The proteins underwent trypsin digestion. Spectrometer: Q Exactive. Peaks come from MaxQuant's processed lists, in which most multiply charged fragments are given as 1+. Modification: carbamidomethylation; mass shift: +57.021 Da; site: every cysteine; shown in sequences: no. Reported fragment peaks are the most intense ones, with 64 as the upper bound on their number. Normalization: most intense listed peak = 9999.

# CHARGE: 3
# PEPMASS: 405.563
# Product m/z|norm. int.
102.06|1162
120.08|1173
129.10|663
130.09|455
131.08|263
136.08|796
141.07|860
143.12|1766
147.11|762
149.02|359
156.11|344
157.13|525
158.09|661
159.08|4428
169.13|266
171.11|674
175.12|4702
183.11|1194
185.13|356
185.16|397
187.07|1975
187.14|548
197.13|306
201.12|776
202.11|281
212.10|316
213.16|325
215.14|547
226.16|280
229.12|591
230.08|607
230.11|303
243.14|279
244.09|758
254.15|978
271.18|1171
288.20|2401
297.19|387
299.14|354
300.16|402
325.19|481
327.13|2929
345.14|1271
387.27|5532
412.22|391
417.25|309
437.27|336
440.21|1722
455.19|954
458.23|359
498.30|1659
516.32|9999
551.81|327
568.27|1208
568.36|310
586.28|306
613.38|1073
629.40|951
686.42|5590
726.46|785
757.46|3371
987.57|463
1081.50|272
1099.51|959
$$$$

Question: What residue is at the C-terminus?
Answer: Arginine (R)

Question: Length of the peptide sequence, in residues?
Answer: It contains 12 residues.

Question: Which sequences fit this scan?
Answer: DAGTIAGLEVLR (firm, 99%)

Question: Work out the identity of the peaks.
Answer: 516.32 is y4+; 686.42 is y6+; 387.27 is y3+; 175.12 is y1+; 159.08 is a2+; 757.46 is y7+; 327.13 is b4-H2O+; 288.20 is y2+; 187.07 is b2+; 143.12 is int. GL-CO; 440.21 is b5-H2O+; 498.30 is y4-H2O+; 345.14 is b4+; 568.27 is b7-H2O+; 271.18 is y2-NH3+; 102.06 is imm(E); 629.40 is y5+; 201.12 is int. EV-CO; 244.09 is b3+; 171.11 is int. GL; 158.09 is y1-NH3+; 229.12 is int. EV; 187.14 is int. TI-CO; 215.14 is int. TI; 157.13 is int. IA-CO; 300.16 is int. GLE; 185.16 is int. VL-CO; 458.23 is b5+; 185.13 is int. IA; 213.16 is int. VL; 212.10 is int. AGT-H2O; 197.13 is int. TI-H2O; 586.28 is b7+; 230.11 is int. AGT; 243.14 is int. LE

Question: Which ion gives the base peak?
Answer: The peak at m/z 516.32 is assigned to y4+, which represents the last 4 residues (EVLR), charge 1+.